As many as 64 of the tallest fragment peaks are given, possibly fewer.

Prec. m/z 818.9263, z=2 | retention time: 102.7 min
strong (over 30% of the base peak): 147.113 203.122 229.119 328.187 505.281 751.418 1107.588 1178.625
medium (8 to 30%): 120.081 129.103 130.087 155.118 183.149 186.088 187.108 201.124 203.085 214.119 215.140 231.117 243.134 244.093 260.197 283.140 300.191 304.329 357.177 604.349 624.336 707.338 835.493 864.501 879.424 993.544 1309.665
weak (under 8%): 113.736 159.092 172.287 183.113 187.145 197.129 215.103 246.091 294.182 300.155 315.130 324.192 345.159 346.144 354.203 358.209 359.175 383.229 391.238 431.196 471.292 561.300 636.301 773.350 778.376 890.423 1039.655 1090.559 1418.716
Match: LDVMANELFVNMLK
Confidence: 0.99
Mods: none | Elemental formula: C73H121N17O21S2 | Calculated mass: 1635.8364 Da | Precursor error: +1.0 ppm | Cleavages seen: 12 of 13 | Neutral mass: 1635.838 Da | Stretches of unproven order: L1-D2
Assigned peaks: [(120.081, "imm F"), (129.103, "y1-H2O"), (130.087, "y1-NH3"), (147.113, "y1"), (186.088, "AN internal"), (187.108, "DV-CO internal"), (201.124, "a2"), (203.085, "MA internal"), (203.122, "VM-CO internal"), (214.119, "VN internal"), (215.103, "DV internal"), (215.140, "EL-CO internal"), (229.119, "b2"), (231.117, "VM internal"), (243.134, "EL internal"), (244.093, "NE internal"), (246.091, "NM internal"), (260.197, "y2"), (300.191, "a3"), (315.130, "ANE internal"), (328.187, "b3"), (345.159, "VNM internal"), (346.144, "DVM internal"), (357.177, "NEL internal"), (359.175, "NML internal"), (391.238, "y3"), (505.281, "y4"), (604.349, "y5"), (751.418, "y6"), (773.350, "b7"), (864.501, "y7"), (993.544, "y8"), (1090.559, "y9-NH3"), (1107.588, "y9"), (1178.625, "y10"), (1309.665, "y11")]

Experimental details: Protease for the digest: trypsin. Analysis was carried out on Q Exactive.